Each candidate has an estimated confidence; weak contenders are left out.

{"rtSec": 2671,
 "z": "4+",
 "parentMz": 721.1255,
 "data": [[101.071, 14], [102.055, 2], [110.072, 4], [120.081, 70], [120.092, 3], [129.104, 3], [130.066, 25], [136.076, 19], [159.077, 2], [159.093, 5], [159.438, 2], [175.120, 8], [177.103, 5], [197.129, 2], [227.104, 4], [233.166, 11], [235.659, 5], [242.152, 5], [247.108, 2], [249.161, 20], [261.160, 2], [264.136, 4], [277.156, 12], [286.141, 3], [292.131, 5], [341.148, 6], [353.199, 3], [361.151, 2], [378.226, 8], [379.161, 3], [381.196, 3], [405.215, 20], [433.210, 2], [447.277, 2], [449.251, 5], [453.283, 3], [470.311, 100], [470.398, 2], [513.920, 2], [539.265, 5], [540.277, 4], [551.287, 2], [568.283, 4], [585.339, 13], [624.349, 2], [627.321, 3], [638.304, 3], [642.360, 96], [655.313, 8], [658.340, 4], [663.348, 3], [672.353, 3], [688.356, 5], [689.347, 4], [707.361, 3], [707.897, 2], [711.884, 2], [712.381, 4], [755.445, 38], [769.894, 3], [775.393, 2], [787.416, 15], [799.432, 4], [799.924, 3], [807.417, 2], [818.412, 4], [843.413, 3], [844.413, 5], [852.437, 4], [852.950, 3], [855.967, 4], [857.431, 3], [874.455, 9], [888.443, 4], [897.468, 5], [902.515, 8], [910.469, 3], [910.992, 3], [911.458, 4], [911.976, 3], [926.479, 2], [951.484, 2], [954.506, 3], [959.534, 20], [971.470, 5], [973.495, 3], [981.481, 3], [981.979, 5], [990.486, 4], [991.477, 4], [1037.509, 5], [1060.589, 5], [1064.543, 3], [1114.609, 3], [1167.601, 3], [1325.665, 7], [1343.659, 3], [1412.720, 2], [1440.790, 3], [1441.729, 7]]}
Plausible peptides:
1. YLQYSPENPLHVPPWTGFIGDPVVR: 99%
Modified residues: none
Precursor error: +4.5 ppm
Cleavages seen: 15 of 24
Measured neutral mass: 2880.473 Da
Order not fixed by the main ion series: Y1-L2, P6-V12, P22-V24
Fragment ions: imm(Q) (101.071); imm(E) (102.055); imm(H) (110.072); imm(F) (120.081); imm(Y) (136.076); int. TG (159.077); imm(W) (159.093); y1+ (175.120); int. VP (197.129); int. PE (227.104); int. FI-CO (233.166); y4++ (235.659); int. LQ (242.152); a2+ (249.161); int. FI (261.160); int. QY-CO (264.136); b2+ (277.156); int. IGD (286.141); int. QY (292.131); int. PEN (341.148); int. QYS-H2O (361.151); y7++ (378.226); int. QYS (379.161); int. PPW (381.196); b3+ (405.215); int. FIGD (433.210); int. PLHV (447.277); y4-NH3+ (453.283); y4+ (470.311); int. PPWTG (539.265); int. PENPL (551.287); b4+ (568.283); y5+ (585.339); y6-H2O+ (624.349); a5+ (627.321); y6+ (642.360); b5+ (655.313); y13-H2O++ (711.884); y13-NH3++ (712.381); y7+ (755.445); b13++ (769.894); b14++ (818.412); y8+ (902.515); b15++ (911.458); y9+ (959.534); b17-H2O++ (981.481); b17-NH3++ (981.979); b17++ (990.486); y10+ (1060.589); b12+ (1441.729)

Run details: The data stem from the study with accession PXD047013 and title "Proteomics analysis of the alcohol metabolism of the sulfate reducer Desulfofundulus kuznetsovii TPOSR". In terms of species, the sample is from Desulfofundulus sp. TPOSR. Sample conditions: strain: TPOSR (DSM 110707); genome: GCF_011393055.1; material: cells; treatment: lactate (20 mM) as electron donor; time: mid-exponential phase. Protease: trypsin. Mass spectrometer: Orbitrap Exploris 480. Fragmentation method: HCD.